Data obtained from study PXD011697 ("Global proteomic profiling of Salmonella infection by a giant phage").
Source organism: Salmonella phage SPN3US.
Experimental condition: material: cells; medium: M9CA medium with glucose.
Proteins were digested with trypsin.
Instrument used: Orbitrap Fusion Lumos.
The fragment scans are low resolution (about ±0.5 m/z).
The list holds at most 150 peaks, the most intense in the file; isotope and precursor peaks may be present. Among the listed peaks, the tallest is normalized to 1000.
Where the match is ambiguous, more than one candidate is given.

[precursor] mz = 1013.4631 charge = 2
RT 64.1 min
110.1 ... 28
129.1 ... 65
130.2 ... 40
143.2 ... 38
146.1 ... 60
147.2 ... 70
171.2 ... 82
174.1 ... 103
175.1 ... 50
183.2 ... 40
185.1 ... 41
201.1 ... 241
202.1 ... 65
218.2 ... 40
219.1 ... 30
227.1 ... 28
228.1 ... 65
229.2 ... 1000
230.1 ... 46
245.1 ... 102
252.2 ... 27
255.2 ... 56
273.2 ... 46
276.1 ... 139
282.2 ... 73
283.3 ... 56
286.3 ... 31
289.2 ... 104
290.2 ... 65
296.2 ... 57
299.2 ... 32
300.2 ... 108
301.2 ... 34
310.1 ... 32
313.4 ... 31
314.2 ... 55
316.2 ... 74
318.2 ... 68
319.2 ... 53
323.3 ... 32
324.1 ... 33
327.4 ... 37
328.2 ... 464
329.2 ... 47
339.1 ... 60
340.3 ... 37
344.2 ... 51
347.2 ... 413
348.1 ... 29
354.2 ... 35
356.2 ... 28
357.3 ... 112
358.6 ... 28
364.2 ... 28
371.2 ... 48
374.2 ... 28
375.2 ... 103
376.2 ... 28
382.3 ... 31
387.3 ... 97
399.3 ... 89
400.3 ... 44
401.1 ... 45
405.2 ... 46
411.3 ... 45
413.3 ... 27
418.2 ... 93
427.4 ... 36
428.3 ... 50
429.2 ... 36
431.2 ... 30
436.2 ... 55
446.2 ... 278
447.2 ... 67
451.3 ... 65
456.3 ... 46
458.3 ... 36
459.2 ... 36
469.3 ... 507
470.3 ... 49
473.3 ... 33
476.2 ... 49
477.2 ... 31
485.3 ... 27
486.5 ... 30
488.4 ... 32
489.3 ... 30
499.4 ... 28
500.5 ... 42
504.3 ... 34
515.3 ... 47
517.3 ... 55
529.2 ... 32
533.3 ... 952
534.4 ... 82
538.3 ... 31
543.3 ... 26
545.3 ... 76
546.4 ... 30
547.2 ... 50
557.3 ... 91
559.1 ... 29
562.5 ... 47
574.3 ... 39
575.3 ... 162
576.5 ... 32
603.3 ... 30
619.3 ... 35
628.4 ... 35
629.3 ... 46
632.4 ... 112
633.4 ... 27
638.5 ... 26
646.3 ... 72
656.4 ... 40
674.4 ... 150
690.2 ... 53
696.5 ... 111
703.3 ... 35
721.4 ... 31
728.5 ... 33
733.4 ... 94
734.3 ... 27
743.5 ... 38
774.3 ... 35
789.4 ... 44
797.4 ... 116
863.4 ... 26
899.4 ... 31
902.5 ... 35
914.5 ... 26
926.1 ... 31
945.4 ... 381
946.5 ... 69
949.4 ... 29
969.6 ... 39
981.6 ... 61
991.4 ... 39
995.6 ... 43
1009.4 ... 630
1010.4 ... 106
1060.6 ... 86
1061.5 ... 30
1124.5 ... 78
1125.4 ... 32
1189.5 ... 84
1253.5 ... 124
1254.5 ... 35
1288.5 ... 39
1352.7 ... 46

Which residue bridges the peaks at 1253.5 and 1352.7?
The separation is 99.2, consistent with valine (V) at residue mass 99.1.

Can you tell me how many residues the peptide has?
Length: 18 residues.

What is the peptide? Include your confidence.
VEVAGW[Dioxidation]VEDPDTYPM[Oxidation]AAK, very likely

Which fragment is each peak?
b2	229.2
y5	533.3
y9	1009.4
b3	328.2
a2 or y2-NH3	201.1
b6	674.4
y11	1253.5
y7	797.4
y6	696.5
a3	300.2
y9+i	1010.4
y3	289.2
y4-H2O	418.2
b4	399.3
y5+i	534.4
y10	1124.5
y1	147.2
y1-H2O	129.1
y4	436.2
a5	428.3
a4	371.2
y5-H2O	515.3
y12	1352.7
b5	456.3
b6-H2O	656.4
y2	218.2
y11+i	1254.5
b8	902.5
y10+i	1125.4

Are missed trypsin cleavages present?
No missed sites.